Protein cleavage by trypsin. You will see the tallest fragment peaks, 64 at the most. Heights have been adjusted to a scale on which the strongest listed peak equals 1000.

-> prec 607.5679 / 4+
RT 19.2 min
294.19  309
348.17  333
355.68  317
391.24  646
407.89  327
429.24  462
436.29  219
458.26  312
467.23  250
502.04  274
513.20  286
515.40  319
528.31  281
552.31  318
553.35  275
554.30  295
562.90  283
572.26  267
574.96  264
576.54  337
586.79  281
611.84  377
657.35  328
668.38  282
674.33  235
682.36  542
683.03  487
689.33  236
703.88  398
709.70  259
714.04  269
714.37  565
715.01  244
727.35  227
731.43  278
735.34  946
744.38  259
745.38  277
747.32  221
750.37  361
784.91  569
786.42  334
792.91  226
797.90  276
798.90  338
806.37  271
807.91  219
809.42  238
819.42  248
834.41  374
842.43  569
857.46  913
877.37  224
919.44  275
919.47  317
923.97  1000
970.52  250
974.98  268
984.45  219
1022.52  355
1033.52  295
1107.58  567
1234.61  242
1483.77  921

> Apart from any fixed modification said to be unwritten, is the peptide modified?
Modifications to report: none.

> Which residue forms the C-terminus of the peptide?
K, that is, lysine.

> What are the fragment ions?
- y3 +PFK, 391.24
- y5 +EH, 657.35
- y7 +LS, 857.46
- y7^2, 429.24
- y8 +L, 970.52
- y9 +H, 1107.58
- y9^2, 554.30
- y10^3 +N, 407.89
- y13^2 +YAI, 784.91
- y15^2 +YD, 923.97
- y18^3 +PPV, 714.04
- b7, 744.38
- b15^2, 842.43
- y6-17, 727.35
- YDYA internal, 513.20
- PPVYDY internal, 735.34
- y18^3 M+1, 714.37

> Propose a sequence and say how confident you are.
SSIPPVYDYAINHLLSEHPFK (prob. 99%)

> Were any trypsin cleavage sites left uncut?
None present.

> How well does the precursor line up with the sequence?
Compared with the calculated m/z (607.5640), the error amounts to +6.4 ppm.

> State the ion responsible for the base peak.
The annotation at m/z 923.97 is y15^2, which stands for the last 15 residues (YDYAINHLLSEHPFK), charge 2+.

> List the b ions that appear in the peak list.
b7 and b15.